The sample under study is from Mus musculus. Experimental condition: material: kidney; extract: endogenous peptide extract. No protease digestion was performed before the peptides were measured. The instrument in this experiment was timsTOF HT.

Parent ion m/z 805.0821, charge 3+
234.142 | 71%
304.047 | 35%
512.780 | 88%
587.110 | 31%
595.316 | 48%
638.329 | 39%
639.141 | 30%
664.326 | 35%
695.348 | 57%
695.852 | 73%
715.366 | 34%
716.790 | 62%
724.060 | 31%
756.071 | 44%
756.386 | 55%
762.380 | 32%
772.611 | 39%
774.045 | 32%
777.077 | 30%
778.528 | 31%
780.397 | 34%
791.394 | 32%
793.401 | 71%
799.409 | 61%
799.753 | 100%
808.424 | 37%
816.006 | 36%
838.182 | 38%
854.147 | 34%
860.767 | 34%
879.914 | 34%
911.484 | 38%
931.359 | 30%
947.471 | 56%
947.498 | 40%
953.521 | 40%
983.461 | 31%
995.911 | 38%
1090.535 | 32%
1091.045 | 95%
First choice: FPLERPKSMSTDGLMKFVDSK
Probability: 90%
Competing matches: n/a
Chemical formula: C107H173N27O32S2; Precursor error: +2.6 ppm; Matched intensity: 28%; Backbone bonds with an ion: 5 of 20; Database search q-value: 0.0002; Species: Mus musculus
Ions assigned: y2 at 234.142 | y9(2+) at 512.780 | y5 at 595.316 | y12(2+) at 664.326 | b12(2+) at 695.348 | b12(2+) isotope at 695.852 | b14(2+) at 780.397 | parent-NH3(3+) at 799.409 | b19(2+) at 1090.535